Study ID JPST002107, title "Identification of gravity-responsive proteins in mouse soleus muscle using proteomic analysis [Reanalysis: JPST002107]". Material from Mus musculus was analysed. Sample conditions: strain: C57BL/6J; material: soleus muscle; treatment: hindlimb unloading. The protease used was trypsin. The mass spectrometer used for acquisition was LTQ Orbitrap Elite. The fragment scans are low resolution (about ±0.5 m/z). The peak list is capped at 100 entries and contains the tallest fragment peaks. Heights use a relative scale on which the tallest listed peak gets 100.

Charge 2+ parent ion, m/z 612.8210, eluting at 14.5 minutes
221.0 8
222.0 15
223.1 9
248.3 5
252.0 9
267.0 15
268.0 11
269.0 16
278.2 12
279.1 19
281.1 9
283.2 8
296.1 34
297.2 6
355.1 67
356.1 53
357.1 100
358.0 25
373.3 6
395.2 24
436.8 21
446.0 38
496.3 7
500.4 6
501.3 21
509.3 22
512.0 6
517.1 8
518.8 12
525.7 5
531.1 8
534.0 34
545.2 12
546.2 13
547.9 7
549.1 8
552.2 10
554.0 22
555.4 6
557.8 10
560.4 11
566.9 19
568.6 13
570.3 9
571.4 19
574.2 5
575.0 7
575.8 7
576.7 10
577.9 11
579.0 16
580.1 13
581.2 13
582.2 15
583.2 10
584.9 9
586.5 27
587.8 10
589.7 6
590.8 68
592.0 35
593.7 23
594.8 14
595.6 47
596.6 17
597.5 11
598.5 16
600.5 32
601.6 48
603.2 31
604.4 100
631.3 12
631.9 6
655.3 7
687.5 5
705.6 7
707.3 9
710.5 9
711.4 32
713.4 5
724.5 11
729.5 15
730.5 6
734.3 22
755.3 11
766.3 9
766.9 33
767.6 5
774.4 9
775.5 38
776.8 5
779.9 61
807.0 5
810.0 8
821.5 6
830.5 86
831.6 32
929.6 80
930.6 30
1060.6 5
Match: [Carbamidomethyl]-THVTNNPGTVK [60%]; alternatively TH[Carbamidomethyl]VTNNPGTVK [25%]
These differ only in where the modification sits.
From protein: PDZ and LIM domain 5 (Pdlim5, Q9CRA2)
Protein positions: 99-109
Taxon: Mus musculus
Labelled peaks, taking the likeliest candidate: {"b2-H2O": 278.2, "b2": 296.1, "b3": 395.2, "b4": 496.3, "y5": 501.3, "y10++": 534.0, "b6-NH3": 707.3, "b6": 724.5, "y7": 729.5, "y7 M+1": 730.5, "b7": 821.5, "y8": 830.5, "y8 M+1": 831.6, "y9": 929.6, "y9 M+1": 930.6, "b10-H2O": 1060.6}